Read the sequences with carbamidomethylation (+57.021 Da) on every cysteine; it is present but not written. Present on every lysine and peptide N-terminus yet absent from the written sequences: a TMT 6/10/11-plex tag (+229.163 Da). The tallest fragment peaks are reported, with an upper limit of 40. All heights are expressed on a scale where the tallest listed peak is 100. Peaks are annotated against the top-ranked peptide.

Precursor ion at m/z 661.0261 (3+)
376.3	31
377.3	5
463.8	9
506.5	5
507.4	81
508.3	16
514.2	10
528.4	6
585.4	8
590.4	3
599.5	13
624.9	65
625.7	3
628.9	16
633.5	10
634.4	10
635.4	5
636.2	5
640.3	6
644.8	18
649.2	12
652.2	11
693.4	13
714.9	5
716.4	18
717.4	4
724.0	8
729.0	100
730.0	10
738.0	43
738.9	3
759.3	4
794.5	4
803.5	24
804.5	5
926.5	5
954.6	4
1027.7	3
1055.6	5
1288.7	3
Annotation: y(1) +K = 376.3, y(2) +M = 507.4, y(3) +W = 693.4, y(4) +T = 794.5, y(5) +C = 954.6, y(6) +T = 1055.6, y(6)++ = 528.4, y(8)++ +PI = 633.5, b(5) = 716.4, b(7) +PI = 926.5, b(7)++ = 463.8, b(8) +T = 1027.7, b(8)++ = 514.2, b(10) +CT = 1288.7, b(10)++ = 644.8, b(11)++ +W = 738.0, b(12)++ +M = 803.5, b(11)-H2O++ = 729.0, y(1) 13C = 377.3, y(2) 13C = 508.3, b(5) 13C = 717.4
Potential peptides:
1) VTGTQPITCTWMK, probability 0.99
Modifications: only the fixed ones
Calculated monoisotopic mass: 1980.0578 Da
Precursor mass error: -0.7 ppm
Backbone bonds with an ion: 7 of 12
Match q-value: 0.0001
Protein match: Myosin light chain kinase, smooth muscle (MYLK, Q15746)
Measured neutral mass: 1980.056 Da
Order not shown by the fragments: V1-Q5, P6-I7

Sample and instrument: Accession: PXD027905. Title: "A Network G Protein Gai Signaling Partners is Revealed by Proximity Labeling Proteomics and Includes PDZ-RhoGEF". Species: Homo sapiens. The study used BioID2 proximity labeling in intact cells to find proteins that selectively interact with the GTP-bound (active) form of Gαi1. Biotinylated proteins from cells expressing BioID2-tagged Gαi1 constructs, including a constitutively active mutant, were compared by TMT 10-plex quantitative proteomics. All conditions are multiplexed in one pooled, fractionated sample. Proteins were digested with trypsin. How were the spectra acquired? On Orbitrap Fusion, using CID. Low-resolution MS/MS; allow 0.5 m/z on fragment masses.